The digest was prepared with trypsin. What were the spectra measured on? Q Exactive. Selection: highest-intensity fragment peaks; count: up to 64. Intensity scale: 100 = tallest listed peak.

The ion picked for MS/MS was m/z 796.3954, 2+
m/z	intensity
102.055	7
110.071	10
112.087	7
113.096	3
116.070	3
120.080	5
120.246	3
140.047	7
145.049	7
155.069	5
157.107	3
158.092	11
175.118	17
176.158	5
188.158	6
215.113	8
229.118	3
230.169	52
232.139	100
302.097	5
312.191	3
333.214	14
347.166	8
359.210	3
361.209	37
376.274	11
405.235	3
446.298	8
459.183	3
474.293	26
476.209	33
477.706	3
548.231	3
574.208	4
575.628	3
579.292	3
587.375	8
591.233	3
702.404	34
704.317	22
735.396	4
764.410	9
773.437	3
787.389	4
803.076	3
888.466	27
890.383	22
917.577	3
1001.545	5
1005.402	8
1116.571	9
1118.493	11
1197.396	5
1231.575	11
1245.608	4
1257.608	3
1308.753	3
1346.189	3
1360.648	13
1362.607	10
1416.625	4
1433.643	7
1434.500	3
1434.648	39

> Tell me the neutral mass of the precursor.
The m/z less the proton mass (1.00728), all multiplied by 2, is 1590.776 Da.

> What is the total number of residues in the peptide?
Number of residues: 12.

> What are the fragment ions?
175.118 -> y(1) +R; 232.139 -> y(2) +G; 347.166 -> y(3) +D; 476.209 -> y(4) +E; 591.233 -> y(5) +D; 704.317 -> y(6) +L; 890.383 -> y(8) +AD; 1005.402 -> y(9) +D; 1118.493 -> y(10) +I; 1231.575 -> y(11) +I; 361.209 -> b(1) +(+229.16)-M; 474.293 -> b(2) +I; 587.375 -> b(3) +I; 702.404 -> b(4) +D; 773.437 -> b(5) +A; 888.466 -> b(6) +D; 1001.545 -> b(7) +L; 1116.571 -> b(8) +D; 1245.608 -> b(9) +E; 1360.648 -> b(10) +D; 157.107 -> y(1)-H2O; 158.092 -> y(1)-NH3; 215.113 -> y(2)-NH3; 459.183 -> y(4)-NH3; 574.208 -> y(5)-NH3; 333.214 -> a(1); 446.298 -> a(2); 787.389 -> precursor-H2O²⁺; 229.118 -> int(ID); 302.097 -> int(DAD); 102.055 -> E immonium; 112.087 -> R-NH3 immonium; 230.169 -> whole tag

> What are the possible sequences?
- (+229.16)-MIIDADLDEDGR	almost certain, 99%

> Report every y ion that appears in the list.
y1, y2, y3, y4, y5, y6, y8, y9, y10 and y11.

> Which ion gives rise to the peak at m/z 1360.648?
m/z 1360.648 is assigned as b(10), that is, the first 10 residues (MIIDADLDED), charge 1+.

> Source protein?
EF-hand domain-containing protein (NEMVEDRAFT_v1g236522, A7RPP0), residues 123 to 134.

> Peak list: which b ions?
b1, b2, b3, b4, b5, b6, b7, b8, b9 and b10.